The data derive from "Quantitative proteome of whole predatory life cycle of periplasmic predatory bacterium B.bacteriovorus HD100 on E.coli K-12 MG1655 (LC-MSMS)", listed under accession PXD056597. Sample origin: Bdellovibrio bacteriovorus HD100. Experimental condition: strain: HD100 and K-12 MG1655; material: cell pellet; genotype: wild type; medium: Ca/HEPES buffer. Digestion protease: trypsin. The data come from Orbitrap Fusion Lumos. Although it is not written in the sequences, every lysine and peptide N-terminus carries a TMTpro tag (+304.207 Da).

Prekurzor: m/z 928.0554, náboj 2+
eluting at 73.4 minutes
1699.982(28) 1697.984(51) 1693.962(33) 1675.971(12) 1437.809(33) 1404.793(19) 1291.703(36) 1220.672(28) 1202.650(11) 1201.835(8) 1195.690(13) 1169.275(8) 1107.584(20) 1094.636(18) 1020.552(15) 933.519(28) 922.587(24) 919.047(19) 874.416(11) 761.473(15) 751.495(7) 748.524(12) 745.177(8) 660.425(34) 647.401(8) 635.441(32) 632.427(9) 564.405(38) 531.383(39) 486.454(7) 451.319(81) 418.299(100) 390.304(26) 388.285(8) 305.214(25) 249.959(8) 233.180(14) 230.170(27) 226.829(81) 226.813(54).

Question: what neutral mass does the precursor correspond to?
The calculation (m/z − 1.00728) × 2 returns 1854.096 Da.

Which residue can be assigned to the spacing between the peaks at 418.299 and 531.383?
Peak-to-peak difference 113.084; matches leucine or isoleucine (L/I), residue mass 113.084.

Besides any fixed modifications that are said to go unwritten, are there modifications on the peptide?
No, there is none to report.

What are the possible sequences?
IIETGDSSLALK, secure

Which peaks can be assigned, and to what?
whole tag 305.214, a1 390.304, b1 418.299, y1 451.319, b2 531.383, y2 564.405, a3 632.427, y3 635.441, b3 660.425, y4 748.524, b4 761.473, precursor-H2O++ 919.047, y6 922.587, b6 933.519, b7 1020.552, y8 1094.636, b8 1107.584, y9 1195.690, b9-H2O 1202.650, b9 1220.672, b10 1291.703, b11 1404.793, y11 1437.809

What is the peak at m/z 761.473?
m/z 761.473 corresponds to b4, i.e. the first 4 residues (IIET), charge 1+.

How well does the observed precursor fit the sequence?
+0.2 ppm, based on a calculated m/z of 928.0552.

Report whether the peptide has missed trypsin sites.
None present.

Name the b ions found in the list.
b1, b2, b3, b4, b6, b7, b8, b9, b10 and b11.